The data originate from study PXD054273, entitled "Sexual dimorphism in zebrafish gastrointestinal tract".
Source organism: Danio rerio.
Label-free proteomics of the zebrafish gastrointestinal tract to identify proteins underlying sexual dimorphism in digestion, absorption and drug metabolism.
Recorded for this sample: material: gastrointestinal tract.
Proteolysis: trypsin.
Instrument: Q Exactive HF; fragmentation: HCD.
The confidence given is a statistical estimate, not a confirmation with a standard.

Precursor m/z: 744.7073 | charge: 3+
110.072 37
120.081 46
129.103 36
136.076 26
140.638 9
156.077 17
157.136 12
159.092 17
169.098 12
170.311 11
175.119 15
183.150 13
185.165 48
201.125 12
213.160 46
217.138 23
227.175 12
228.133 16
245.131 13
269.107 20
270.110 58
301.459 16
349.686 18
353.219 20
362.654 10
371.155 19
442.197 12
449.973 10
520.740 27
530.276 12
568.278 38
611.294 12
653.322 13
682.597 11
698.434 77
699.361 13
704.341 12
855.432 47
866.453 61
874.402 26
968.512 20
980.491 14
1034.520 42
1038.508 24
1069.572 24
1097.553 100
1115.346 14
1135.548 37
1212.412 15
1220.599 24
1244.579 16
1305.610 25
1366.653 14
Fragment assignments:
y1 +H	156.08
y4 +FQV	530.28
y6++ +PA	349.69
y8 +PA	866.45
y10 +GD	1038.51
y11 +P	1135.55
y11++	568.28
b9	855.43
b10 +L	968.51
b11 +E	1097.55
b14 +PGD	1366.65
b20-H2O++	980.49
internal LGG	228.13
internal PGD	270.11
internal PSDA	371.16
immonium H	110.07
immonium F	120.08
Call: TRPSDALGGLEPGDPAPAFQVH - 0.90
Modifications: none | Chemical formula: C98H150N28O32 | Explained intensity: 44% | Backbone bonds with an ion: 8 of 21 | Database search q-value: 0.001 | Stretches of unproven order: T1-G9, G13-D14, P15-A16, P17-A18, F19-V21